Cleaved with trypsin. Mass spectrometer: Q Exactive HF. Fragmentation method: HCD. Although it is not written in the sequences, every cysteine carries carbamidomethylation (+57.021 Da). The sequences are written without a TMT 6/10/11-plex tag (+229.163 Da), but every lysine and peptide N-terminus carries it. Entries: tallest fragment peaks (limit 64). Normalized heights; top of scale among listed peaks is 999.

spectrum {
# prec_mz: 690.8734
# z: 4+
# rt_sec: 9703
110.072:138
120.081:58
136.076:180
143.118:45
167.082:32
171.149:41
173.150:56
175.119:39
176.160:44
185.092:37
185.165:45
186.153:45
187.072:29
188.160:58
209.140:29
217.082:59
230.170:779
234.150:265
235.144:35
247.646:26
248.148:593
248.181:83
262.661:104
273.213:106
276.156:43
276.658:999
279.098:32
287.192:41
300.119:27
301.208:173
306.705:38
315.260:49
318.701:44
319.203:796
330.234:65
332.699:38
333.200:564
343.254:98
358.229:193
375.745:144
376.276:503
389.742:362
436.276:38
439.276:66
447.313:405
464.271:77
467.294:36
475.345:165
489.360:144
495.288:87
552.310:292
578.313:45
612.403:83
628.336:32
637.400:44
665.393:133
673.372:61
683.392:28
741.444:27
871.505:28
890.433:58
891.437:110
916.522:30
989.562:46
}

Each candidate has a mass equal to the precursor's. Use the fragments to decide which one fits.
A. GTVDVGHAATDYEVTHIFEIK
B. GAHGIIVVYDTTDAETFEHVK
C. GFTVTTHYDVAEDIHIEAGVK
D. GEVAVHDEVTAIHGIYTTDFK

GAHGIIVVYDTTDAETFEHVK (B). Per candidate, the matched b and y ions number 3 for A, 16 for B, 3 for C and 2 for D.

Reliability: near certain
Fragment assignments:
| m/z | ion |
|---|---|
| 376.276 | y1 |
| 475.345 | y2 |
| 612.403 | y3 |
| 306.705 | y3²⁺ |
| 741.444 | y4 |
| 989.562 | y6 |
| 287.192 | b1 |
| 358.229 | b2 |
| 495.288 | b3 |
| 248.148 | b3²⁺ |
| 552.310 | b4 |
| 276.658 | b4²⁺ |
| 665.393 | b5 |
| 333.200 | b5²⁺ |
| 389.742 | b6²⁺ |
| 439.276 | b7²⁺ |
| 330.234 | a2 |
| 467.294 | a3 |
| 637.400 | a5 |
| 187.072 | DA internal |
| 217.082 | DT internal |
| 279.098 | YD internal |
| 110.072 | immonium H |
| 120.081 | immonium F |
| 136.076 | immonium Y |
| 230.170 | whole tag |